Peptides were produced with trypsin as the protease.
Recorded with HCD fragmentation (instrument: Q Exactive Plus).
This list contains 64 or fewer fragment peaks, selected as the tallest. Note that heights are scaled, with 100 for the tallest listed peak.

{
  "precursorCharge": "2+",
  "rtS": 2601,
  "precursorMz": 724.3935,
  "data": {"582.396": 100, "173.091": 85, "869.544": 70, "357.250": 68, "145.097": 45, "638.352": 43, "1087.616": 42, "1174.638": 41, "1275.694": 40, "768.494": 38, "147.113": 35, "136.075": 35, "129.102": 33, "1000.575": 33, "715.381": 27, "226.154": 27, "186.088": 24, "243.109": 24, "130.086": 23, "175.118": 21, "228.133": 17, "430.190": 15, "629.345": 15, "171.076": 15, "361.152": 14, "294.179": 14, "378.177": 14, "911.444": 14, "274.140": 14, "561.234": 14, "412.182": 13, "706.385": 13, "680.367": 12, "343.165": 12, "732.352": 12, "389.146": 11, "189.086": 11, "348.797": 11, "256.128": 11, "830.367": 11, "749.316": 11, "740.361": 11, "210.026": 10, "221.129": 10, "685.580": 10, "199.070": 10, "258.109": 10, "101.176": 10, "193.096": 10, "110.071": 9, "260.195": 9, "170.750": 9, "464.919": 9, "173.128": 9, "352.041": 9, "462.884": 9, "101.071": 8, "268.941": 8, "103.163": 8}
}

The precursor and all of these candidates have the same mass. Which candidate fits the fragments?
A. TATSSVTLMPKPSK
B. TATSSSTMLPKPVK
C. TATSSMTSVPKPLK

C; TATSSMTSVPKPLK. Ion types: b and y; matched: 8 for A, 8 for B and 13 for C.

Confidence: very high, 99%
Peak assignments:
ion	m/z
y(1)-H2O	129.102
y(1)-NH3	130.086
a(2)	145.097
y(1)	147.113
internal TS-H2O	171.076
b(2)	173.091
internal TS	189.086
internal PK	226.154
b(3)-H2O	256.128
y(2)	260.195
b(3)	274.140
b(4)-H2O	343.165
y(3)	357.250
b(5)-H2O	430.190
b(6)-H2O	561.234
y(5)	582.396
y(12)-H2O++	629.345
y(12)++	638.352
precursor-H2O++	715.381
b(8)-H2O	749.316
y(7)	768.494
y(8)	869.544
y(9)	1000.575
y(10)	1087.616
y(11)	1174.638
y(12)	1275.694